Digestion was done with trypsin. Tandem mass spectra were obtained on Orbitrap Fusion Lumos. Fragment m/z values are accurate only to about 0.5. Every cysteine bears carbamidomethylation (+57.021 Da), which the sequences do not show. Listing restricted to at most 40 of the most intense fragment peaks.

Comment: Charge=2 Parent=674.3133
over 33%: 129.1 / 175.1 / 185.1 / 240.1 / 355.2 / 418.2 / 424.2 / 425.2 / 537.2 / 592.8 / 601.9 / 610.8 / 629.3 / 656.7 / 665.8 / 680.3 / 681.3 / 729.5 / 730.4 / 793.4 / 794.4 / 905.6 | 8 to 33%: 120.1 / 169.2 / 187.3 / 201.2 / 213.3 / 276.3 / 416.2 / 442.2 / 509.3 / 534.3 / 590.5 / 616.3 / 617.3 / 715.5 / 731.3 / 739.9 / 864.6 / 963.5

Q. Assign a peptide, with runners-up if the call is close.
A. [Gln->pyro-Glu]-QQDSIIM[Oxidation]DAATR
P(correct): 99%

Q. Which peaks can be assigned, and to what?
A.
m/z 175.1: y1
m/z 240.1: b2
m/z 276.3: y2
m/z 355.2: b3
m/z 418.2: y4
m/z 424.2: b4-H2O
m/z 442.2: b4
m/z 537.2: b5-H2O
m/z 680.3: y6
m/z 793.4: y7

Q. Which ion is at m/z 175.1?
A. Ion y1 is the peak at m/z 175.1: the last residue (R), charge 1+.

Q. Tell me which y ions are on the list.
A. y1, y2, y4, y6 and y7.

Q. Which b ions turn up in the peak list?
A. b2, b3 and b4.